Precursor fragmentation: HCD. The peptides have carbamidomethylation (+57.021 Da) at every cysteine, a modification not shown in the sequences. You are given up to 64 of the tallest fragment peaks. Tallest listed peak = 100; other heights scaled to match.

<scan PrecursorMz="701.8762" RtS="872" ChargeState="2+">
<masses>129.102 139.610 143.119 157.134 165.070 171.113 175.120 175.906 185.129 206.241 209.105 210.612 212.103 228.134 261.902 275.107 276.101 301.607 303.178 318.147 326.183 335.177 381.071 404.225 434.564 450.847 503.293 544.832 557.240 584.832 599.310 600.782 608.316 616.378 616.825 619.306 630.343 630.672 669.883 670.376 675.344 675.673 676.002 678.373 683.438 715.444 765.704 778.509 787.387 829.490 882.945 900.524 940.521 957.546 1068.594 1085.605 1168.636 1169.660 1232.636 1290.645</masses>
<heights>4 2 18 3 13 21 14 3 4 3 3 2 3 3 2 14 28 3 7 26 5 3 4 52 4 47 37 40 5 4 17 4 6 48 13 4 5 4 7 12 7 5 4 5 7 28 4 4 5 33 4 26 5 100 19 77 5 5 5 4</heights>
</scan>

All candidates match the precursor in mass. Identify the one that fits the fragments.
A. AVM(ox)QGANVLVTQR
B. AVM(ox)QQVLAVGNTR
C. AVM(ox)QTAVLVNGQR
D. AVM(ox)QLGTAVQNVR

Which one? A, AVM(ox)QGANVLVTQR. Matched b and y ions stand at 15 for A, 8 for B, 8 for C and 7 for D.

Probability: 99%
Marked peaks: 143.12 is a(2), 171.11 is b(2), 175.12 is y(1), 276.10 is int(M(ox)Q), 303.18 is y(2), 318.15 is b(3), 404.23 is y(3), 503.29 is y(4), 557.24 is b(6)-NH3, 608.32 is y(11)-NH3++, 616.38 is y(5), 616.83 is y(11)++, 669.88 is p-CH4SO++, 715.44 is y(6), 787.39 is b(8), 829.49 is y(7), 900.52 is y(8), 940.52 is y(9)-NH3, 957.55 is y(9), 1085.61 is y(10), 1168.64 is y(11)-CH4SO, 1232.64 is y(11)